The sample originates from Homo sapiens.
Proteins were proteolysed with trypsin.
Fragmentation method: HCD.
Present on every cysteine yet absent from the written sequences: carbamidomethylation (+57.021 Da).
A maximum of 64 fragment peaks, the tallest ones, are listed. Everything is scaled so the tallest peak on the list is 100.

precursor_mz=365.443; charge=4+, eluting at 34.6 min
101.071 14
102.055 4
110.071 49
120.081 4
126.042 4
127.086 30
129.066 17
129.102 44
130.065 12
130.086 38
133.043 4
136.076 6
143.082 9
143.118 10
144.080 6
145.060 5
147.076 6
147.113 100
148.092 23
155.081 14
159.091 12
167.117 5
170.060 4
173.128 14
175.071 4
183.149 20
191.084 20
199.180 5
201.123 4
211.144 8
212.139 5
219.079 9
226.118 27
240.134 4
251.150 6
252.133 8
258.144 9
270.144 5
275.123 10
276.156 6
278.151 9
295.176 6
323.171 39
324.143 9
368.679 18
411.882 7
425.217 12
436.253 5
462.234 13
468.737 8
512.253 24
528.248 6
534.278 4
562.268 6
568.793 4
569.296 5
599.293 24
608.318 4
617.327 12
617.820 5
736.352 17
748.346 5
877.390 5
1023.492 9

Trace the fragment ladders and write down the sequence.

The precursor ion (m/z 365.443, charge 4+) has a neutral mass of 1457.743 Da.

Beginning at water plus a proton (19.018), read the y ions from the C-terminus:
y1 147.113: +128.095 = K
y2 276.156: +129.043 = E
y3 462.234: +186.078 = W
y4 599.293: +137.059 = H
y5 736.352: +137.059 = H
y? 1023.492: +287.140 = tentatively M + R, or T + W, order unknown
Taking the last y ion from MH+ leaves 435.26 = an open gap

b ladder from the N-terminus, baseline proton = 1.007:
b? 129.066: +128.059 = tentatively Q, or A + G, order unknown
b? 226.118: +97.052 = P
b? 323.171: +97.053 = P
b? 436.253: +113.082 = L/I

These singly charged ions give only part of the sequence: <gap 128.059>PPL<gap 287.140>HHWEK. L = Leu or Ile.

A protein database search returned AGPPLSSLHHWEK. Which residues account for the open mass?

128.059: AG, 128.059 by calculation
287.140: SSL, 287.148 by calculation
Peptide mass: 1457.742 Da (calculated).

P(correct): 0.99
Peaks accounted for:
147.11	y1
110.07	H immonium
129.10	y1-18
323.17	b4
130.09	y1-17
127.09	internal-GP-28
226.12	b3
512.25	y8^2
599.29	y4
183.15	internal-PL-28
368.68	y5^2
129.07	b2
736.35	y5
101.07	a2
155.08	internal-GP
173.13	internal-LS-28
462.23	y3
425.22	y6^2
159.09	W immonium
617.33	y10^2
275.12	internal-HH
258.14	y2-18
324.14	internal-HW
1023.49	y8
211.14	internal-PL
468.74	y7^2
252.13	internal-GPP
411.88	y10^3
276.16	y2
251.15	internal-LH
295.18	a4
147.08	internal-SS-28
436.25	b5
569.30	y9^2 13C
102.06	E immonium
608.32	y10-18^2
175.07	internal-SS
201.12	internal-LS
568.79	y9^2